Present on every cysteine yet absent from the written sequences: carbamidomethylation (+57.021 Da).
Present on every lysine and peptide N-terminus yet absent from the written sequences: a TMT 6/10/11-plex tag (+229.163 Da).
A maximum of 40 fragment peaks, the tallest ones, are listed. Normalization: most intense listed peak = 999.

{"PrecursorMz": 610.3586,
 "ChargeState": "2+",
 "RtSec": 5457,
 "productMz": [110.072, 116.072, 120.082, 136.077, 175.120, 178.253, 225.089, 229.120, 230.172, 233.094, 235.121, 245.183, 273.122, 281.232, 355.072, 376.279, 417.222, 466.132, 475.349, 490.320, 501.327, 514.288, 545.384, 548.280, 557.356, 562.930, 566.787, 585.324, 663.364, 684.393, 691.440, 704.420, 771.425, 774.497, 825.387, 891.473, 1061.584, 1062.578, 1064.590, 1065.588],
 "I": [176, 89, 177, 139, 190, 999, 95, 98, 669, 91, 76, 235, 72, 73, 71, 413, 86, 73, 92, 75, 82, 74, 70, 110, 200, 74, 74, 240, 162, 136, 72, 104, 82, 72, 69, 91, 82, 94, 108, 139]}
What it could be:
- VLDFVGGQR [98%]
Formula: C52[13C]4H91N14[15N]O15; Calculated mass: 1218.6924 Da; Mass error: +8.4 ppm; Intensity explained: 27%; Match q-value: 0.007; Source protein: Fimbrial assembly family protein (Dhaf_3548, B8FQA5); Taxon: Desulfitobacterium hafniense; Order not shown by the fragments: L2-D3, G6-Q8
What each peak is:
120.082: immonium F
175.120: y(1)
230.172: cleaved tag
417.222: y(4)
557.356: b(3)
663.364: y(6)
704.420: b(4)
891.473: y(8)

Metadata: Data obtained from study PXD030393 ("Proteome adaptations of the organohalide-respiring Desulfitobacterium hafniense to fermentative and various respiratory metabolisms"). This sample is of Desulfitobacterium hafniense DCB-2 origin. Conditions of this sample: strain: DCB-2; material: cells; extract: OFF-Gel peptide fraction; fraction: 04. Proteins were cut into peptides with trypsin. Acquisition: HCD on Orbitrap Fusion Lumos.